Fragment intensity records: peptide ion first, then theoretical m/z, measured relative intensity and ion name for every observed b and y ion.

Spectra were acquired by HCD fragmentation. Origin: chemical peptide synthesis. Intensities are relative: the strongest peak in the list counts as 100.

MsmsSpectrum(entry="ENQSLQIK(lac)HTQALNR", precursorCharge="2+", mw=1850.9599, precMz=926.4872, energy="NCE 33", mz=[1480.823, 1393.791, 1280.707, 1152.648, 1150.585, 1039.564, 861.966, 839.448, 804.944, 702.389, 697.399, 601.342, 572.267, 473.283, 459.183, 289.162, 244.093, 175.119], intensity=[21, 22, 70, 73, 7, 100, 11, 83, 9, 34, 11, 16, 14, 16, 9, 13, 13, 22], assignment=["y12", "y11", "y10", "y9", "b9", "y8", "y14++", "y7", "y13++", "y6", "y11++", "y5", "b5", "y4", "b4", "y2", "b2", "y1"])

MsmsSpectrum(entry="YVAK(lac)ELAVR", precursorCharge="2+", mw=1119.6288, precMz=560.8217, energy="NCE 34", mz=[957.573, 858.504, 787.467, 587.351, 458.309, 429.756, 394.237, 345.224, 334.176, 294.179, 274.187, 263.139, 175.119], intensity=[11, 100, 24, 27, 10, 3, 4, 6, 3, 2, 3, 19, 49], assignment=["y8", "y7", "y6", "y5", "y4", "y7++", "y6++", "y3", "b3", "y5++", "y2", "b2", "y1"])

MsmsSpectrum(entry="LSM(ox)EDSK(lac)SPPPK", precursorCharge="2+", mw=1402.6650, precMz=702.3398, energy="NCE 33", mz=[1290.588, 1203.556, 1056.521, 927.478, 812.451, 725.419, 602.282, 525.303, 438.271, 341.218, 244.166, 201.123, 147.113], intensity=[9, 8, 41, 37, 30, 9, 7, 19, 100, 45, 32, 12, 72], assignment=["y11", "y10", "y9", "y8", "y7", "y6", "y10++", "y5", "y4", "y3", "y2", "b2", "y1"])

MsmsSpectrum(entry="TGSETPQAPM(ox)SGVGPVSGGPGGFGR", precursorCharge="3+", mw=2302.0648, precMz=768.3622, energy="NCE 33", mz=[1160.489, 1044.522, 987.501, 890.448, 791.379, 772.347, 704.347, 647.326, 590.305, 494.254, 493.252, 476.199, 375.151, 295.656, 175.119, 159.076], intensity=[24, 65, 70, 15, 100, 19, 66, 19, 23, 9, 9, 10, 11, 7, 58, 12], assignment=["b12", "y12", "y11", "y10", "y9", "b8", "y8", "y7", "y6", "y11++", "y5", "b5", "b4", "y6++", "y1", "b2"])

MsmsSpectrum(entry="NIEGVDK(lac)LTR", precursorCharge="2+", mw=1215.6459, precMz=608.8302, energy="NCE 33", mz=[1102.610, 989.526, 860.484, 803.462, 704.394, 589.367, 495.267, 414.198, 389.251, 357.177, 276.167, 228.134, 175.119], intensity=[1, 100, 58, 7, 21, 18, 1, 2, 5, 7, 6, 21, 9], assignment=["y9", "y8", "y7", "y6", "y5", "y4", "y8++", "b4", "y3", "b3", "y2", "b2", "y1"])

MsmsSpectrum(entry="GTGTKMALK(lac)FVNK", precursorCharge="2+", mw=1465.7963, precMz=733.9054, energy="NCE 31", mz=[1320.698, 1206.655, 1107.587, 820.493, 654.871, 647.318, 576.281, 554.297, 511.789, 360.224, 261.156, 216.098, 159.076, 147.113], intensity=[5, 13, 48, 13, 1, 60, 2, 2, 1, 29, 100, 2, 22, 57], assignment=["b12", "b11", "b10", "y6", "y11++", "b7", "b6", "b10++", "y8++", "y3", "y2", "b3", "b2", "y1"])

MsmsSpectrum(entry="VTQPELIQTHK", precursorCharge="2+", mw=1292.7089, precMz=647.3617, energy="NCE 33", mz=[1093.600, 965.541, 868.489, 739.446, 626.362, 513.278, 483.274, 385.219, 284.172, 201.123, 147.113], intensity=[4, 100, 10, 13, 11, 11, 21, 10, 7, 8, 9], assignment=["y9", "y8", "y7", "y6", "y5", "y4", "y8++", "y3", "y2", "b2", "y1"])

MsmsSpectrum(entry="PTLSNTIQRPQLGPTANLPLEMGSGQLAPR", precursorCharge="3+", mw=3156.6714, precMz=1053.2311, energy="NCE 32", mz=[1482.773, 1480.293, 1406.775, 1368.730, 1323.213, 1272.689, 1255.646, 1236.670, 1215.644, 1158.594, 1057.092, 1045.510, 1025.541, 1011.558, 952.023, 916.467, 895.481, 876.459, 855.457, 838.460, 802.941, 785.426, 728.405, 727.398, 684.869, 628.327, 584.352, 399.224, 393.217, 343.209, 312.192, 272.172, 199.108, 175.119], intensity=[26, 8, 3, 2, 10, 3, 100, 14, 8, 9, 8, 24, 1, 20, 43, 27, 23, 6, 18, 8, 10, 23, 4, 3, 3, 23, 6, 17, 2, 16, 12, 52, 30, 30], assignment=["y14", "y28++", "b13", "y13", "y25++", "y24++", "y12", "b11", "b23++", "y11", "b20++", "y10", "y20++", "b9", "b18++", "y9", "b17++", "y17++", "b8", "b16++", "b15++", "y8", "y7", "b7", "y13++", "y12++", "y5", "b4", "y8++", "y3", "b3", "y2", "b2", "y1"])

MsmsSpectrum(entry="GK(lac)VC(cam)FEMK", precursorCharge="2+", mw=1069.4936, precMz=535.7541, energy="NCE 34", mz=[554.264, 517.244, 407.196, 357.213, 278.153, 258.145, 147.113], intensity=[36, 1, 15, 14, 40, 100, 20], assignment=["y4", "b4", "y3", "b3", "y2", "b2", "y1"])

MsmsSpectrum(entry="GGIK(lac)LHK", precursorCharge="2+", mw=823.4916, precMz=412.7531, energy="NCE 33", mz=[710.456, 597.372, 428.250, 397.256, 355.732, 299.190, 284.172, 228.134, 147.113, 115.050], intensity=[37, 100, 6, 39, 32, 11, 81, 13, 32, 19], assignment=["y5", "y4", "b4", "y3", "y5++", "y4++", "y2", "b3", "y1", "b2"])

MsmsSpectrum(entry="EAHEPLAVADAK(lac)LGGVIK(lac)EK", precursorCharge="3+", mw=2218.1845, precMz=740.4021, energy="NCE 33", mz=[1304.648, 1301.731, 1186.704, 1115.667, 1104.532, 1033.495, 918.468, 915.551, 847.431, 802.467, 748.362, 745.445, 709.370, 688.424, 677.325, 589.356, 564.241, 517.251, 476.271, 467.188, 424.219, 374.685, 339.166, 338.146, 276.155, 201.087, 147.113], intensity=[13, 3, 3, 10, 31, 12, 8, 50, 21, 100, 25, 16, 2, 4, 6, 19, 2, 3, 32, 17, 5, 2, 3, 8, 7, 3, 6], assignment=["b12", "y11", "y10", "y9", "b11", "b10", "b9", "y8", "b8", "y7", "b7", "y6", "b13++", "y5", "b6", "y4", "b5", "b10++", "y3", "b4", "b8++", "b7++", "b6++", "b3", "y2", "b2", "y1"])

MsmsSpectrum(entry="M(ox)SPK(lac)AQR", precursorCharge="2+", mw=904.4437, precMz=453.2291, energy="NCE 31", mz=[758.416, 731.339, 671.383, 574.331, 532.244, 379.711, 374.215, 336.195, 332.127, 303.178, 235.075, 175.119], intensity=[15, 1, 100, 14, 1, 5, 22, 70, 1, 6, 28, 15], assignment=["y6", "b6", "y5", "y4", "b4", "y6++", "y3", "y5++", "b3", "y2", "b2", "y1"])